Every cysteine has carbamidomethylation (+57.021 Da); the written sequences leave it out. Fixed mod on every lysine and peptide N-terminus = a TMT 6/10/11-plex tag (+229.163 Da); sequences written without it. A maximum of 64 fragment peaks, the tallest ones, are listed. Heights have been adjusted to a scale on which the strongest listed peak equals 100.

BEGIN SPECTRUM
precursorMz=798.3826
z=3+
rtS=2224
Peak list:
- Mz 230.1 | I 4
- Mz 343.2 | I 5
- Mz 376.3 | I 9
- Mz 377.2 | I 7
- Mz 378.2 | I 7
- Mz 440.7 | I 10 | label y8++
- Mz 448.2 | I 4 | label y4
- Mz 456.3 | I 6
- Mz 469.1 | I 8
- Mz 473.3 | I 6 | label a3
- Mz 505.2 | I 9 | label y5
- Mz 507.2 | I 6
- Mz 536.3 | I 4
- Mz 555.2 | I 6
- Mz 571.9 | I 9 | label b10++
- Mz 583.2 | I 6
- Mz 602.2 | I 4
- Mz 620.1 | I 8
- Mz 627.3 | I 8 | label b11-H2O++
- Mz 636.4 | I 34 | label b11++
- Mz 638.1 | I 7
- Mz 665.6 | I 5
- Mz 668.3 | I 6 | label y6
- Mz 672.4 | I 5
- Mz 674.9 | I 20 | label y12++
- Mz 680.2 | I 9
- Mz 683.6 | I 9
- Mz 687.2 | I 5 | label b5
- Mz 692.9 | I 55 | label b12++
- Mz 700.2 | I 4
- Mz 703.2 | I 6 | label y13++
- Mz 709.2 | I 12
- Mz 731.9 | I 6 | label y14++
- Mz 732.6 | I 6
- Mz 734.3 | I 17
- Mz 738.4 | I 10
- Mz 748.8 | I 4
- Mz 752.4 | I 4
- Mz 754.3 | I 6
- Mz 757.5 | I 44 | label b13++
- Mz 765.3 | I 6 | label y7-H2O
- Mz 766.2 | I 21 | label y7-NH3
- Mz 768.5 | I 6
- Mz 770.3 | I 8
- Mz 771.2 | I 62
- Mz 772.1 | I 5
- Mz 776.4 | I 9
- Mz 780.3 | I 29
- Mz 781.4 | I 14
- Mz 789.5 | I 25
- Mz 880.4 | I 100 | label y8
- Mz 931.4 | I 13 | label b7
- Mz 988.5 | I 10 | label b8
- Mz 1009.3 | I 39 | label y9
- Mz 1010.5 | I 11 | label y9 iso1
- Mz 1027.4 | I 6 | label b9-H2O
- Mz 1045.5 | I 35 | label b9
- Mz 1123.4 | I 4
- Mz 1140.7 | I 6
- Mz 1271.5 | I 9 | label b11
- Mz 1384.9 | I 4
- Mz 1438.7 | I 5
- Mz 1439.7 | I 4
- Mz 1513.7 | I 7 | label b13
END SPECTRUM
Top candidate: SLAADDEGGPELEPDYGTATR - near certain, 99%
Elemental formula: C98[13C]4H158N25[15N]O40
Error: +1.1 ppm
Intensity explained: 57%
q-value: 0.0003
Protein match: Splicing regulator ARVCF (ARVCF, O00192)
Organism: Homo sapiens
Stretches of unproven order: S1-D5, D6-E7, P14-D15, T18-R21

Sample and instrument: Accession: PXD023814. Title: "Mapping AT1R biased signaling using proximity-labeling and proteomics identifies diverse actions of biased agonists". Species of origin: Homo sapiens. Recorded for this sample: material: cells (streptavidin-enriched proximity-labeled proteins); genotype: doxycycline-inducible AT1R-APEX overexpression; extract: biotin-streptavidin enrichment; method: TMT multiplexed labeling, Orbitrap. Protein digestion was performed with trypsin. Peptides were fragmented with CID. MS2 resolution: low (0.5 m/z tolerance).